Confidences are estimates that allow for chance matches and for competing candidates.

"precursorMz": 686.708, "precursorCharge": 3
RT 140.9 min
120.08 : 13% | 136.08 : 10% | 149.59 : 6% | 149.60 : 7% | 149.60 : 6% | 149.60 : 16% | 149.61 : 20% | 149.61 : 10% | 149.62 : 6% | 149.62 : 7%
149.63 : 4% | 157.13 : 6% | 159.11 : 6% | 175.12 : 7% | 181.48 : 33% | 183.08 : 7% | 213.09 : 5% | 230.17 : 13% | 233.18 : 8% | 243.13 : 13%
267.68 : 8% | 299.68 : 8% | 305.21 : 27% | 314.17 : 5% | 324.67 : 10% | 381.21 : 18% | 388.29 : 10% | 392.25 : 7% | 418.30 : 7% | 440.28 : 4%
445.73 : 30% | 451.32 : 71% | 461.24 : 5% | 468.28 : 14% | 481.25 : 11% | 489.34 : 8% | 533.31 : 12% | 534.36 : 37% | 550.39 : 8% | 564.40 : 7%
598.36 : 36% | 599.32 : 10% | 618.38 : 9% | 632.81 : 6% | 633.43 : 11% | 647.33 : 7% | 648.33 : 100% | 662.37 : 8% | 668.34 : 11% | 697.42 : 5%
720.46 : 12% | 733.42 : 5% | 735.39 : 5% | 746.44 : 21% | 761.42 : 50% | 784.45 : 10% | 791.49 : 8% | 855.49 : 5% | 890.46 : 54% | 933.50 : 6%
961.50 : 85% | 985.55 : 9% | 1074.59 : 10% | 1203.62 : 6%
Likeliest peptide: (tmtpro)-PMDIEAIEASVM(ox)K(tmtpro), probability 99%
Mods: a TMTpro tag on the N-terminus, oxidation on M12 and a TMTpro tag on K13 | Molecular formula: C77[13C]14H154N16[15N]4O28S2 | Calculated monoisotopic mass: 2057.1034 Da | Share of listed intensity explained: 58% | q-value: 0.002 | Source protein: Pyruvate dehydrogenase E1 component subunit beta, mitochondrial (Pdhb, Q9D051) | Organism: Mus musculus | Observed mass: 2057.102 Da | Order not shown by the fragments: P1-M2
Ions assigned: 648.33 -> b3; 961.50 -> b6; 451.32 -> y1; 890.46 -> b5; 761.42 -> b4; 534.36 -> y2-CH4SO; 598.36 -> y2; 305.21 -> intact tag; 243.13 -> int(IE); 720.46 -> y4-CH4SO; 533.31 -> b2; 633.43 -> y3-CH4SO; 1074.59 -> b7; 784.45 -> y4; 791.49 -> y5-CH4SO; 299.68 -> y2++; 267.68 -> y2-CH4SO++; 933.50 -> a6; 1203.62 -> b8; 314.17 -> int(IEA); 697.42 -> y3; 855.49 -> y5; 733.42 -> a4

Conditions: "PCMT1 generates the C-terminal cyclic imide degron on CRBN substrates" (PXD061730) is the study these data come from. Species listed for the study: Homo sapiens and Mus musculus. Digest: trypsin. Recorded with HCD fragmentation (instrument: Orbitrap Eclipse).